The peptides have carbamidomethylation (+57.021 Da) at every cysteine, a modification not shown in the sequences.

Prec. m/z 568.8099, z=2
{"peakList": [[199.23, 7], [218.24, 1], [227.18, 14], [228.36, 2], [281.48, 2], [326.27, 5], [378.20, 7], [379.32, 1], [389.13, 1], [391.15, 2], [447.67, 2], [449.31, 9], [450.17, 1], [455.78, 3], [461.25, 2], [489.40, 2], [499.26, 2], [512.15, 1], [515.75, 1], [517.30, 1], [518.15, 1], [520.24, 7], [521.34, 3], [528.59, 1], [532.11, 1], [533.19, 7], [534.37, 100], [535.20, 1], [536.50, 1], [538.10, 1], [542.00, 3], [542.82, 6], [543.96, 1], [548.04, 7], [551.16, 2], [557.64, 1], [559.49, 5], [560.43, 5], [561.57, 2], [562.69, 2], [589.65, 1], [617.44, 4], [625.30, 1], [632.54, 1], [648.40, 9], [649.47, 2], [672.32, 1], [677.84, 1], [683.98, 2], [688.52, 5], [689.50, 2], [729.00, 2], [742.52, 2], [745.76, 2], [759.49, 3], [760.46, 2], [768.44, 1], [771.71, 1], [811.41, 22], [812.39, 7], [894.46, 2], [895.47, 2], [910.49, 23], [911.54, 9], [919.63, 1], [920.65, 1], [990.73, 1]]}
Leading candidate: LLVYQAACAK [99%]
Calculated monoisotopic mass: 1135.6060 Da
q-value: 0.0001
Precursor neutral mass: 1135.605 Da
Fragment matches: a2 at 199.23 | b2 at 227.18 | b3 at 326.27 | y3 at 378.20 | y3 isotope at 379.32 | y4 at 449.31 | y4 isotope at 450.17 | y8++ at 455.78 | a4 at 461.25 | y5 at 520.24 | y5 isotope at 521.34 | b5 at 617.44 | y6 at 648.40 | y6 isotope at 649.47 | b6 at 688.52 | b6 isotope at 689.50 | b7-NH3 at 742.52 | b7 at 759.49 | b7 isotope at 760.46 | y7 at 811.41 | y7 isotope at 812.39 | y8 at 910.49 | y8 isotope at 911.54

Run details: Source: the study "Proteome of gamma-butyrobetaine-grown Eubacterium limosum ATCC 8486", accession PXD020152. The sample material stems from Eubacterium limosum. Sample conditions: strain: ATCC 8486; genome: CP019962.1; material: cells; treatment: gamma-butyrobetaine as growth substrate; dose: 50 mM; medium: defined anaerobic low salt medium. Proteins were subjected to digestion with trypsin. What were the spectra measured on? Orbitrap Fusion. Fragment masses are of low resolution, good to about 0.5 m/z.